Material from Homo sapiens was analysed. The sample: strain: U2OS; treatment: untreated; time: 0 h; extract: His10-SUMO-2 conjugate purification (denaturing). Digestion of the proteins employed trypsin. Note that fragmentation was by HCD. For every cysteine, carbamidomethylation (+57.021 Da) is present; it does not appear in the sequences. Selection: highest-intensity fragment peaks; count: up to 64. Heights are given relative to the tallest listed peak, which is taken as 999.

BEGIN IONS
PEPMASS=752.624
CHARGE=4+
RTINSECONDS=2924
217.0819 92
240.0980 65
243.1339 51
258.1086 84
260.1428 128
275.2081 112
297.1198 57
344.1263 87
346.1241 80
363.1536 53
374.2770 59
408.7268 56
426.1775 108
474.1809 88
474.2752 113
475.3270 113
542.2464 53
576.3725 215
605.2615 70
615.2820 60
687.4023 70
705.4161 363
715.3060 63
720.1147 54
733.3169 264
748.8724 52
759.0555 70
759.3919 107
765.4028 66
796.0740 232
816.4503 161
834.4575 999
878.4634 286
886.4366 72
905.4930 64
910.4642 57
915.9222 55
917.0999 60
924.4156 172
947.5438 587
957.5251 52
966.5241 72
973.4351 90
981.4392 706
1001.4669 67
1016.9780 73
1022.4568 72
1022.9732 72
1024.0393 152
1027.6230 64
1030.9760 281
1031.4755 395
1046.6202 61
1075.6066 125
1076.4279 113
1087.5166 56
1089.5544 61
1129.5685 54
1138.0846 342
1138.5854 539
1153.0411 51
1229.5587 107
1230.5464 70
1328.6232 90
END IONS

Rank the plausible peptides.
MKSEEQPMDLENRSTANVLEETTVKK
How sure: 0.99

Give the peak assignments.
{"y2": 275.2081, "y3": 374.2770, "y4": 475.3270, "y5": 576.3725, "y6": 705.4161, "y7": 834.4575, "y8": 947.5438, "y8++": 474.2752, "y9": 1046.6202, "y17++": 966.5241, "y18++": 1024.0393, "y19++": 1089.5544, "y20++": 1138.0846, "y20+++": 759.0555, "b2": 260.1428, "b5": 605.2615, "b6": 733.3169, "b16++": 924.4156, "b17++": 981.4392, "b18++": 1030.9760, "b19++": 1087.5166, "y6-H2O": 687.4023, "y7-H2O": 816.4503, "y7-H2O++": 408.7268, "y17-H2O++": 957.5251, "y20-NH3++": 1129.5685, "b6-H2O": 715.3060, "b18-NH3++": 1022.4568, "SE internal": 217.0819, "EQ-H2O internal": 240.0980, "LE internal": 243.1339, "EQ internal": 258.1086, "PMD internal": 344.1263, "SEE internal": 346.1241, "SEEQ internal": 474.1809, "y20+++ M+1": 759.3919, "b18++ M+1": 1031.4755, "y20++ M+1": 1138.5854}